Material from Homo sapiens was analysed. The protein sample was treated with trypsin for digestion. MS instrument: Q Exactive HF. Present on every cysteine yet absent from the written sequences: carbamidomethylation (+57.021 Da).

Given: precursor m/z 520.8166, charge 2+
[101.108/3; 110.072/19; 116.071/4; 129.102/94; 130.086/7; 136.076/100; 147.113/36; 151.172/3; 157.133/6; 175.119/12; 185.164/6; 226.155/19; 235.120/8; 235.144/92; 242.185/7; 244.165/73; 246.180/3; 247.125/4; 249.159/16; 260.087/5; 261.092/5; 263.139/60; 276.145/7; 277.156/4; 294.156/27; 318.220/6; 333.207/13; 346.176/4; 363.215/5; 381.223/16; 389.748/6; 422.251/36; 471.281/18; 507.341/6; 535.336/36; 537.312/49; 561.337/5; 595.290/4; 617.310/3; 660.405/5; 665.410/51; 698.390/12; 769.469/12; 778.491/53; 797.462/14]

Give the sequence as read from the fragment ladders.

With m/z 520.8166 and charge 2+, the precursor has a neutral mass of 1039.619 Da.

y ladder as read from the C-terminus, with water plus a proton (19.018) as the base:
y1 147.113: +128.095 = K
y2 244.165: +97.052 = P
y3 381.223: +137.058 = H
y ion 537.312: +156.089 = a gap that could be R, or G + V
y ion 665.410: +128.098 = K
y ion 778.491: +113.081 = L/I
How far from the last y ion to MH+? 262.13 = a gap that could be V + Y

From a start of one proton (1.007), the b ions read from the N-terminal end:
b2 263.139: +262.132 = a gap that could be V + Y
b ion 561.337: +298.198 = a gap that this step does not resolve
b ion 660.405: +99.068 = V
b ion 797.462: +137.057 = H
The gap from the last b ion to the whole peptide (MH+, less water) is 225.15, which corresponds to a gap that could be K + P

The complement of y 537.312 lies 57.02 from b 561.337: G

That gives <gap 262.132>LKGVHPK; these steps do not settle the rest. L = Leu or Ile.

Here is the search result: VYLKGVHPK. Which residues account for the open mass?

VY accounts for the 262.132 gap (calc. 262.132).
Its calculated mass is 1039.618 Da, and the precursor gives 1039.619.

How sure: 0.99
Peak labels: 136.08 = imm. Y | 129.10 = y1-H2O+ | 235.14 = a2+ | 244.17 = y2+ | 263.14 = b2+ | 778.49 = y7+ | 665.41 = y6+ | 537.31 = y5+ | 422.25 = internal-KGVH | 147.11 = y1+ | 294.16 = internal-GVH | 226.16 = y2-H2O+ | 110.07 = imm. H | 471.28 = y8++ | 249.16 = internal-YL-CO | 381.22 = y3+ | 797.46 = b7+ | 333.21 = y6++ | 769.47 = a7+ | 235.12 = internal-HP | 242.19 = internal-LK | 130.09 = y1-NH3+ | 389.75 = y7++ | 660.41 = b6+ | 561.34 = b5+ | 363.22 = y3-H2O+ | 277.16 = internal-YL | 101.11 = imm. K